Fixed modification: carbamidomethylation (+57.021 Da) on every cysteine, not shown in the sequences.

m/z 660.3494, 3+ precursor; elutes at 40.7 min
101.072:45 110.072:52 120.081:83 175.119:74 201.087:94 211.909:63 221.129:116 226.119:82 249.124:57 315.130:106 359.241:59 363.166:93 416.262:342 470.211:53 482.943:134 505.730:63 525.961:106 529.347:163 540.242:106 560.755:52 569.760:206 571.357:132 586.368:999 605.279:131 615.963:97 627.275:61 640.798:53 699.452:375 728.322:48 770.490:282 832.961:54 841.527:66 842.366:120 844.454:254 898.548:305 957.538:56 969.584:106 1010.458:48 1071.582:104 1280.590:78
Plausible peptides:
1. AENPQSTGGPAAGAALGLGALR | 0.99
PTMs: none
Calculated monoisotopic mass: 1978.0232 Da
Intensity explained: 65%
Source protein: Doublesex- and mab-3-related transcription factor A1 (DMRTA1, Q5VZB9)
Measured neutral mass: 1978.026 Da
Residues the ladder does not order: A1-E2, P4-Q5, P10-A11, A20-L21
Labelled peaks: 101.07 -> imm Q | 175.12 -> y1 | 201.09 -> b2 | 226.12 -> internal PQ | 315.13 -> b3 | 359.24 -> y3 | 416.26 -> y4 | 529.35 -> y5 | 540.24 -> b5 | 586.37 -> y6 | 627.28 -> b6 | 699.45 -> y7 | 728.32 -> b7 | 770.49 -> y8 | 832.96 -> y19²⁺ | 841.53 -> y9 | 842.37 -> b9 | 898.55 -> y10 | 969.58 -> y11 | 1010.46 -> b11 | 1280.59 -> b15

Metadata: The sample derives from Homo sapiens. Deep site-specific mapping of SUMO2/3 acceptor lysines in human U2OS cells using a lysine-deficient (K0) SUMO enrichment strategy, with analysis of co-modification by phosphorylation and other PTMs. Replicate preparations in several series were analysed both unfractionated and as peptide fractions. U2OS cells expressing lysine-deficient tagged SUMO; SUMO conjugates purified, digested, SUMO-modified peptides enriched and analysed unfractionated and in fractions by nanoLC-MS/MS on a Q Exactive HF. The digest was prepared with trypsin. Method used for fragmentation: HCD.